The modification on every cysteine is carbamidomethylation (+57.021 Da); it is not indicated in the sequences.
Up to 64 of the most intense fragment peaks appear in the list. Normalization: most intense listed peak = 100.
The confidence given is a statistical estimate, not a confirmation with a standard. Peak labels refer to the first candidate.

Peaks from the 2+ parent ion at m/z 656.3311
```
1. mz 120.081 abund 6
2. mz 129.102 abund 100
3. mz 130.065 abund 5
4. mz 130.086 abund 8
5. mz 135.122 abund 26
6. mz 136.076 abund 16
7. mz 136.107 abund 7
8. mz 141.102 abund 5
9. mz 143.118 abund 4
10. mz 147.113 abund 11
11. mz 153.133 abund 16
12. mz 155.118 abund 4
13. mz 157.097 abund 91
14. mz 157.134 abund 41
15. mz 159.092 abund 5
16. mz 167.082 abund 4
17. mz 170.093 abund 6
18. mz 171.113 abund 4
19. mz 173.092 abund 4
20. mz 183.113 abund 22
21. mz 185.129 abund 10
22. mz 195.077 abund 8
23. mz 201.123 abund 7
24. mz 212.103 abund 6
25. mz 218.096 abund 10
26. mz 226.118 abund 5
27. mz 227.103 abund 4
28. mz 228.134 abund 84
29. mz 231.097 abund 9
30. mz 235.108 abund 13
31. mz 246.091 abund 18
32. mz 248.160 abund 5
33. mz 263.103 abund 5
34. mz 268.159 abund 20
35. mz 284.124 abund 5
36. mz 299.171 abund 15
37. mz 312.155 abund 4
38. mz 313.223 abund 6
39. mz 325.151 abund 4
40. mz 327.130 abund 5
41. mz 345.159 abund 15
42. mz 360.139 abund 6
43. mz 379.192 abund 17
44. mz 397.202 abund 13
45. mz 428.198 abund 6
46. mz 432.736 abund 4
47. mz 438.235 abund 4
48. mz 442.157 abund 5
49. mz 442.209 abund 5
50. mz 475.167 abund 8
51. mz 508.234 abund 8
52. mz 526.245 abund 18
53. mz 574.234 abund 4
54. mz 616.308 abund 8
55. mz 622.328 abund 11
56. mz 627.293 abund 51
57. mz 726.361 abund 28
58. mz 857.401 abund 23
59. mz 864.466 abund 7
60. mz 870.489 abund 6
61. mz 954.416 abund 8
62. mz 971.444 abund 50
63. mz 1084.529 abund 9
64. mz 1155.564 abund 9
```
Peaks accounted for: y1 +K(+6.02) = 153.133, y2 +D = 268.159, y3 +E = 397.202, y4 +E = 526.245, y5 +T = 627.293, y6 +V = 726.361, y7 +M = 857.401, y8 +N = 971.444, y9 +I = 1084.529, y10 +A = 1155.564, b2 +GV = 157.097, b3 +A = 228.134, y1-H2O = 135.122, y1-NH3 = 136.107, y3-H2O = 379.192, y4-H2O = 508.234, y8-NH3 = 954.416, b5-NH3 = 438.235, a2 = 129.102, internal VA-CO = 143.118, internal AI-CO = 157.134, internal VA = 171.113, internal VT-H2O = 183.113, internal AI = 185.129, internal VT = 201.123, internal NM-CO = 218.096, internal TE = 231.097, internal NM = 246.091, internal AIN = 299.171, internal NMV = 345.159, internal TEE = 360.139, internal TEED = 475.167
Peptide call: GVAINMVTEEDK(+6.02) 99%
Mods: a heavy SILAC label on K12; Chemical formula: C48[13C]6H92N14O21S; Theoretical neutral mass: 1310.6483 Da; Precursor error: -0.5 ppm; Matched intensity: 79%; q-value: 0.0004

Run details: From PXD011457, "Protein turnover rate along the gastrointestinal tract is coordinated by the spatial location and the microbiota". The sample under study is from Mus musculus. The digest was prepared with trypsin. Fragmentation used: HCD.